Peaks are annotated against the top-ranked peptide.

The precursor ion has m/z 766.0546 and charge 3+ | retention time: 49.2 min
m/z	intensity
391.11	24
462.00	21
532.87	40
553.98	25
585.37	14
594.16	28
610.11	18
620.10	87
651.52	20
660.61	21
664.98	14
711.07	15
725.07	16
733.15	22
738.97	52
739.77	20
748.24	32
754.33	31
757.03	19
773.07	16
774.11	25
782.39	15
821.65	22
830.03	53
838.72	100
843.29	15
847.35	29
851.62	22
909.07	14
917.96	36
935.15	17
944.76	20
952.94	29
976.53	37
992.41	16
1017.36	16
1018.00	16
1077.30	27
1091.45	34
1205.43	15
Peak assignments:
391.11: y3 +ESR
462.00: y4 +A
532.87: y5 +A
620.10: y6 +S
733.15: y7 +L
847.35: y8 +N
976.53: y9 +E
1077.30: y10 +T
1205.43: y11 +Q
851.62: y16²⁺
594.16: b5
935.15: b8 +NNL
992.41: b9 +G
1091.45: b10 +V
610.11: b11²⁺ +Q
660.61: b12²⁺ +T
725.07: b13²⁺ +E
782.39: b14²⁺ +N
838.72: b15²⁺ +L
917.96: b17²⁺ +SA
1018.00: b19²⁺ +AE
Match: LEHTINNLGVQTENLSAAESR
Assignment confidence: confident, 99%
Mods: none | Monoisotopic mass: 2295.1455 Da | Matched intensity: 59% | Backbone bonds with an ion: 13 of 20 | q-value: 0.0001 | Measured neutral mass: 2295.142 Da

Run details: Protein digestion was performed with trypsin. Instrument: Orbitrap Fusion Lumos, CID. Expect fragment mass errors of up to 0.5 m/z.